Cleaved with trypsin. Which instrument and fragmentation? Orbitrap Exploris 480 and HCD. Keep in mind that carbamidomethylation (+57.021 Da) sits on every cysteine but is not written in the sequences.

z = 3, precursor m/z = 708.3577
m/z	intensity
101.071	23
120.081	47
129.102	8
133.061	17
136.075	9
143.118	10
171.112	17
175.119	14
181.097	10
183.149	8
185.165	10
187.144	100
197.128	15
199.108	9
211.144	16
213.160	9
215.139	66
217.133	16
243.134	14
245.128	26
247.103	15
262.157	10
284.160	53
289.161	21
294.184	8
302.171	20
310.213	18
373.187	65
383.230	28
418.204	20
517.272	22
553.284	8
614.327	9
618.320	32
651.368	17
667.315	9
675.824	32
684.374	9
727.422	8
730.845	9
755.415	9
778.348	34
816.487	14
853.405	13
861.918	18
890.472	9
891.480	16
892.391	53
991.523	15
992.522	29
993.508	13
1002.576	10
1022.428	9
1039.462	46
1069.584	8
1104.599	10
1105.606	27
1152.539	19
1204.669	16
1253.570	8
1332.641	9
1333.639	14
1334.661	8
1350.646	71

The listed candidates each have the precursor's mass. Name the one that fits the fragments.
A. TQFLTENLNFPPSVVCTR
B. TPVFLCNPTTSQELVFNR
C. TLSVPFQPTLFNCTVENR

C

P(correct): 0.99
Identified fragments: {"a2+": 187.144, "y11+": 1350.646, "b2+": 215.139, "PFQ internal": 373.187, "y7+": 892.391, "b3-H2O+": 284.160, "F immonium": 120.081, "y8+": 1039.462, "y6+": 778.348, "y5+": 618.320, "y11++": 675.824, "b4-H2O+": 383.230, "PF internal": 245.128, "Q immonium": 101.071, "y4+": 517.272, "y2+": 289.161, "y3+": 418.204, "b3+": 302.171, "y9+": 1152.539, "y14++": 861.918, "PT-CO internal": 171.112, "PF-CO internal": 217.133, "b2-H2O+": 197.128, "y11-H2O+ 13C": 1333.639, "y1+": 175.119, "y14-NH3++": 853.405, "PT-H2O internal": 181.097, "y8-NH3+": 1022.428, "y12-H2O++": 730.845, "y11-H2O+": 1332.641, "PFQPTL internal": 684.374, "y11-NH3++": 667.315, "PT internal": 199.108}
Further peaks fit a co-eluting peptide: LPVLTYLNPLDR (2+, m/z 707.41): b2+ 211.144, b3+ 310.213, y5+ 614.327, y7+ 890.472, y8+ 991.523, y9+ 1104.599